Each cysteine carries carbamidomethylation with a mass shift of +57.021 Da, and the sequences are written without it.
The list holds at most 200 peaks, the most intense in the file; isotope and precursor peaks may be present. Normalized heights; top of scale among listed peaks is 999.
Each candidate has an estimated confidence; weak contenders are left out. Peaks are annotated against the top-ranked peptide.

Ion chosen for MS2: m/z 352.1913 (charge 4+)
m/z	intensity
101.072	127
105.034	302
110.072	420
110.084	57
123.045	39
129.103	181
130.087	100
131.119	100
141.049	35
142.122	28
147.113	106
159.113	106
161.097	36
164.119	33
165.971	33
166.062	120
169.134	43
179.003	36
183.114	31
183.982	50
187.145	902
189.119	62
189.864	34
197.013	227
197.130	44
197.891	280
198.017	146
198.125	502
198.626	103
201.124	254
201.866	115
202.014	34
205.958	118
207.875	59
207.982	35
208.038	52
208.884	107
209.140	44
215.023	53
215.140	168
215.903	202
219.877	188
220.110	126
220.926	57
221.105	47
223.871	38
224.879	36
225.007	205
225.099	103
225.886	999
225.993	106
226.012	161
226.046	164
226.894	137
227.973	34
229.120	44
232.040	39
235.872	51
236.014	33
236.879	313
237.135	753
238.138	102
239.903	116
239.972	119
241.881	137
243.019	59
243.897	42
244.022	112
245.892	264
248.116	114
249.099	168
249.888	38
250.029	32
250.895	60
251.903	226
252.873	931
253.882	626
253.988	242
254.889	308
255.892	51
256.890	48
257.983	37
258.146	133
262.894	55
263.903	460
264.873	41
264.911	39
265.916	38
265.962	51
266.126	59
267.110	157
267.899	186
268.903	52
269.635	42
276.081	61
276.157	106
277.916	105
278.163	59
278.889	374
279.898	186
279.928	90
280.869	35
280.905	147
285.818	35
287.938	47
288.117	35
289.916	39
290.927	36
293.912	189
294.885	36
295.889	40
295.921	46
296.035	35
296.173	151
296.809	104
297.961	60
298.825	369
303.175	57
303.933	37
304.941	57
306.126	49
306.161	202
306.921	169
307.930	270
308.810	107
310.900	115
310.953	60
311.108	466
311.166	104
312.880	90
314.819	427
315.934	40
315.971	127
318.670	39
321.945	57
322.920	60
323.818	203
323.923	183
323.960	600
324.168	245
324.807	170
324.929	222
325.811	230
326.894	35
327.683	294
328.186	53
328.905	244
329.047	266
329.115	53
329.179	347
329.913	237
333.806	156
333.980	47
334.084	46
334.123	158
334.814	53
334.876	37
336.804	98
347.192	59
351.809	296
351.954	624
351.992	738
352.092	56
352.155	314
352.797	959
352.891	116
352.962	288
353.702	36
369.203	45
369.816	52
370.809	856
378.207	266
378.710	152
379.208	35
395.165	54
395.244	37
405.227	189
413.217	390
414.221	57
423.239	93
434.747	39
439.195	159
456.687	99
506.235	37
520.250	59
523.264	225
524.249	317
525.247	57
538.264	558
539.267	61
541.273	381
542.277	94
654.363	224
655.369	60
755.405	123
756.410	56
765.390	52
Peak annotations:
ion	m/z
y1+	147.113
y2+	276.157
y3+	413.217
y4+	541.273
y5+	654.363
y5++	327.683
y6+	755.405
y6++	378.207
y7++	434.747
b2+	237.135
b3+	324.168
b4+	423.239
b5+	538.264
b5++	269.635
y1-H2O+	129.103
y1-NH3+	130.087
y2-H2O+	258.146
y4-H2O+	523.264
y4-NH3+	524.249
y6-H2O++	369.203
b3-H2O+	306.161
b4-H2O+	405.227
b5-H2O+	520.250
a2+	209.140
a3+	296.173
a4+	395.244
internal VDL	328.186
internal LQH	379.208
internal HSVD	439.195
imm(Q)	101.072
imm(H)	110.072
b2+ iso1	238.138
y6++ iso1	378.710
y3+ iso1	414.221
b5+ iso1	539.267
y4+ iso1	542.277
y5+ iso1	655.369
y6+ iso1	756.410
Best hit: VHSVDLTLQHEK [99%]
Modifications: none | Calculated monoisotopic mass: 1404.7361 Da | Intensity explained: 21%

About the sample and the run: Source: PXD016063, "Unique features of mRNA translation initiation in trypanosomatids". Species listed for the study: Leishmania tarentolae and Trypanosoma cruzi strain CL Brener. The sample was digested using trypsin. Instrument = Q Exactive.